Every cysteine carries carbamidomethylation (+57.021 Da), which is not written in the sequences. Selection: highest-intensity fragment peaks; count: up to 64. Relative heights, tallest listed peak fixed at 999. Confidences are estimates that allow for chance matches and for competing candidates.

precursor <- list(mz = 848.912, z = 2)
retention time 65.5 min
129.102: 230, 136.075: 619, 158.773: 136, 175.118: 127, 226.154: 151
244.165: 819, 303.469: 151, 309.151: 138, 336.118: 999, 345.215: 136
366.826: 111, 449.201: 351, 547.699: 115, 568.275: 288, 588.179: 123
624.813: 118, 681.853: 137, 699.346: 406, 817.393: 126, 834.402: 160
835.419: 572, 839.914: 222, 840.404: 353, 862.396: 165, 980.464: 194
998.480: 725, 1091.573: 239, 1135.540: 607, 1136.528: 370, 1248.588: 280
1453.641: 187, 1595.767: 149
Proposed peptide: DGYLLHYTSGSTGTPK, probability 90%
Modifications: none
Chemical formula: C75H113N19O26
Calculated monoisotopic mass: 1695.8104 Da
Intensity explained: 76%
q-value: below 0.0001
From protein: acetate--CoA ligase (BATR1942_12650, A0ABM5M020)
Location: 207-222
Species: Bacillus atrophaeus
Observed mass: 1695.809 Da
Peak annotations: 336.118 (b(3)), 244.165 (y(2)), 998.480 (y(10)), 136.075 (imm(Y)), 1135.540 (y(11)), 835.419 (y(9)), 699.346 (b(6)), 840.404 (precursor-NH3²⁺), 449.201 (b(4)), 568.275 (y(11)²⁺), 129.102 (y(1)-H2O), 839.914 (precursor-H2O²⁺), 980.464 (y(10)-H2O), 1453.641 (b(14)), 862.396 (b(7)), 226.154 (y(2)-H2O), 345.215 (y(3)), 817.393 (y(9)-H2O), 624.813 (y(12)²⁺)

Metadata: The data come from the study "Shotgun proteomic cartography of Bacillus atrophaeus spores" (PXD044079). The origin of the sample is Bacillus atrophaeus ATCC 9372. Digest: trypsin. For these measurements the instrument was Q Exactive HF.